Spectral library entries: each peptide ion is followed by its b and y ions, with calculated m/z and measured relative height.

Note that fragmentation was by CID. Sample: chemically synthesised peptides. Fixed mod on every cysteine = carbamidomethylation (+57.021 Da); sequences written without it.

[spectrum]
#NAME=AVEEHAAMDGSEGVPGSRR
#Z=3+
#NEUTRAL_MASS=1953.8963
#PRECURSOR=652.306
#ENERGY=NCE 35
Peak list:
238.140 [3] y4++;
286.667 [132] y5++;
300.155 [33] b3;
319.151 [8] b6++;
331.220 [8] y2;
336.201 [14] y6++;
364.712 [170] y7++;
418.252 [11] y3;
420.189 [20] b8++;
429.198 [32] b4;
429.233 [32] y8++;
472.749 [18] y9++;
475.274 [27] y4;
477.703 [28] b9++;
501.260 [658] y10++;
506.214 [40] b10++;
558.773 [90] y11++;
566.257 [192] b5;
572.326 [307] y5;
614.251 [105] b12++;
624.294 [396] y12++;
637.294 [549] b6;
659.812 [241] y13++;
671.395 [20] y6;
692.296 [23] b14++;
695.331 [612] y14++;
708.331 [91] b7;
728.416 [102] y7;
740.822 [11] b15++;
763.860 [801] y15++;
828.381 [463] y16++;
839.372 [111] b8;
857.459 [41] y8;
890.900 [64] b18++;
892.903 [1000] y17++;
942.437 [16] y18++;
944.491 [13] y9;
954.399 [212] b9;
1001.512 [62] y10;
1011.420 [26] b10;
1098.452 [10] b11;
1116.539 [6] y11;
1227.495 [24] b12;
1284.516 [41] b13;
1383.584 [27] b14;
1389.654 [1] y14

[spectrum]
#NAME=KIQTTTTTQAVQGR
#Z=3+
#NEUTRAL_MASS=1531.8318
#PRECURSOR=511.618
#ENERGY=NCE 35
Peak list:
180.603 [4] y3++;
185.626 [6] b3++;
232.140 [210] y2;
236.150 [1] b4++;
242.186 [22] b2;
286.674 [6] b5++;
329.685 [2] y6++;
337.198 [2] b6++;
370.245 [169] b3;
380.209 [6] y7++;
387.721 [10] b7++;
459.267 [1000] y4;
471.293 [88] b4;
481.257 [41] y9++;
502.275 [37] b9++;
530.305 [918] y5;
531.781 [245] y10++;
572.340 [94] b5;
582.304 [59] y11++;
587.327 [301] b11++;
646.334 [36] y12++;
651.357 [173] b12++;
658.363 [421] y6;
673.388 [84] b6;
679.867 [36] b13++;
702.876 [8] y13++;
759.411 [44] y7;
774.436 [197] b7;
860.458 [9] y8;
875.483 [163] b8;
961.506 [4] y9;
1003.542 [60] b9;
1062.554 [1] y10;
1074.579 [59] b10;
1163.601 [1] y11;
1173.647 [9] b11

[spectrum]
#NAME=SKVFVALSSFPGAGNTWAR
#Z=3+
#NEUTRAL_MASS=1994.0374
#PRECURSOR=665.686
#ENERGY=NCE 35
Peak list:
216.134 [17] b2;
246.156 [18] y2;
267.145 [7] y4++;
281.173 [5] b5++;
315.203 [17] b3;
316.692 [4] b6++;
324.167 [6] y5++;
373.234 [10] b7++;
388.196 [17] y7++;
432.235 [38] y3;
460.266 [27] b9++;
462.271 [23] b4;
465.233 [1000] y9++;
533.283 [104] y4;
533.800 [104] b10++;
538.767 [89] y10++;
561.340 [94] b5;
582.283 [105] y11++;
582.327 [105] b11++;
610.837 [79] b12++;
625.799 [203] y12++;
632.377 [127] b6;
646.356 [278] b13++;
647.326 [425] y5;
674.867 [16] b14++;
682.341 [48] y13++;
704.347 [213] y6;
717.860 [81] y14++;
731.888 [63] b15++;
745.461 [134] b7;
767.394 [45] y15++;
775.385 [55] y7;
782.412 [89] b16++;
832.406 [186] y8;
832.493 [186] b8;
840.928 [53] y16++;
875.452 [42] b17++;
890.462 [72] y17++;
910.970 [46] b18++;
919.525 [66] b9;
929.459 [534] y9;
954.510 [34] y18++;
1066.593 [256] b10;
1076.527 [16] y10;
1163.559 [9] y11;
1163.646 [9] b11;
1220.667 [7] b12;
1250.591 [3] y12;
1291.704 [4] b13;
1363.675 [2] y13

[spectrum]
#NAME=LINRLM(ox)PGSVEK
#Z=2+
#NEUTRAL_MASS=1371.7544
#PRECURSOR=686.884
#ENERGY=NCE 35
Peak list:
227.175 [40] b2;
276.155 [109] y2;
341.218 [73] b3;
375.224 [171] y3;
379.223 [13] b6++;
382.186 [21] y7++;
438.728 [26] y8++;
456.260 [73] b8++;
462.256 [56] y4;
497.319 [140] b4;
499.776 [63] b9++;
519.277 [47] y5;
549.310 [54] b10++;
610.404 [164] b5;
613.832 [163] b11++;
616.330 [868] y6;
630.342 [141] y11++;
757.439 [1000] b6;
763.365 [82] y7;
854.492 [22] b7;
876.450 [83] y8;
911.513 [70] b8;
998.545 [118] b9;
1032.551 [26] y9;
1097.614 [403] b10;
1146.594 [58] y10;
1226.656 [394] b11;
1259.678 [7] y11

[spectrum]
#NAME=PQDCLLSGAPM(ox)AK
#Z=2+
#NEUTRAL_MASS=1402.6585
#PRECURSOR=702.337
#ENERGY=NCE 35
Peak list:
218.150 [27] y2;
226.119 [110] b2;
339.168 [8] y7++;
341.146 [330] b3;
365.185 [27] y3;
452.252 [5] y9++;
462.238 [860] y4;
501.176 [121] b4;
532.267 [16] y10++;
533.275 [115] y5;
590.297 [524] y6;
614.260 [318] b5;
653.810 [67] y12++;
677.329 [1000] y7;
727.344 [367] b6;
790.413 [598] y8;
814.376 [187] b7;
871.398 [44] b8;
903.497 [206] y9;
942.435 [480] b9;
1039.488 [18] b10;
1063.527 [232] y10;
1178.554 [664] y11;
1186.523 [45] b11;
1257.560 [64] b12;
1306.613 [16] y12

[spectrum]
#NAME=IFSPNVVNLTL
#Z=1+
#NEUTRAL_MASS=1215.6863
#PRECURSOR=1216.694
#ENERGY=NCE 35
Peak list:
348.192 [12] b3;
445.245 [7] b4;
460.277 [16] y4;
559.287 [19] b5;
559.345 [19] y5;
658.356 [152] b6;
658.413 [152] y6;
757.424 [336] b7;
772.456 [25] y7;
869.509 [547] y8;
871.467 [236] b8;
956.541 [469] y9;
984.551 [1000] b9;
1085.599 [791] b10;
1103.609 [82] y10

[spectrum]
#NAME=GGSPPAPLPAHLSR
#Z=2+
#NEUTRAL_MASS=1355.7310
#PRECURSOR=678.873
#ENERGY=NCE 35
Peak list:
202.082 [1] b3;
262.151 [7] y2;
299.135 [4] b4;
375.235 [9] y3;
396.188 [4] b5;
397.238 [1] y7++;
445.764 [10] y8++;
467.225 [76] b6;
481.283 [7] y9++;
512.294 [17] y4;
529.809 [23] y10++;
548.301 [7] b12++;
564.278 [4] b7;
578.335 [1000] y11++;
583.331 [6] y5;
621.851 [59] y12++;
650.362 [10] y13++;
680.384 [1] y6;
774.414 [4] b9;
793.468 [5] y7;
845.452 [8] b10;
890.521 [262] y8;
961.558 [23] y9;
982.510 [12] b11;
1058.611 [81] y10;
1095.595 [11] b12;
1155.663 [5] y11;
1182.627 [6] b13;
1242.695 [1] y12

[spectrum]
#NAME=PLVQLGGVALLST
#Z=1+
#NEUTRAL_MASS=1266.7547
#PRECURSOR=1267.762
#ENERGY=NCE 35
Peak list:
433.266 [1] y4;
438.271 [82] b4;
504.303 [1] y5;
551.355 [71] b5;
603.371 [3] y6;
608.377 [39] b6;
660.393 [4] y7;
665.398 [52] b7;
717.414 [16] y8;
764.466 [267] b8;
830.498 [22] y9;
835.504 [337] b9;
948.588 [649] b10;
958.557 [29] y10;
1057.625 [12] y11;
1061.672 [1000] b11;
1148.704 [483] b12;
1170.709 [1] y12

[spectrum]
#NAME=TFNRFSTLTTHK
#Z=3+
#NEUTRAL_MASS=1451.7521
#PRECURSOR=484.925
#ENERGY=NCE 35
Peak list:
147.113 [8] y1;
193.113 [1] y3++;
243.637 [19] y4++;
249.123 [90] b2;
260.137 [24] b4++;
284.172 [39] y2;
300.179 [31] y5++;
333.672 [26] b5++;
350.703 [53] y6++;
363.166 [42] b3;
377.188 [30] b6++;
385.219 [79] y3;
394.219 [19] y7++;
427.711 [29] b7++;
486.267 [3] y4;
519.267 [31] b4;
534.777 [19] b9++;
545.804 [24] y9++;
585.301 [64] b10++;
599.351 [150] y5;
602.825 [1000] y10++;
653.831 [73] b11++;
666.336 [34] b5;
676.359 [149] y11++;
700.399 [94] y6;
753.368 [55] b6;
787.431 [27] y7;
854.416 [81] b7;
934.499 [5] y8;
967.500 [16] b8;
1068.547 [3] b9;
1169.595 [4] b10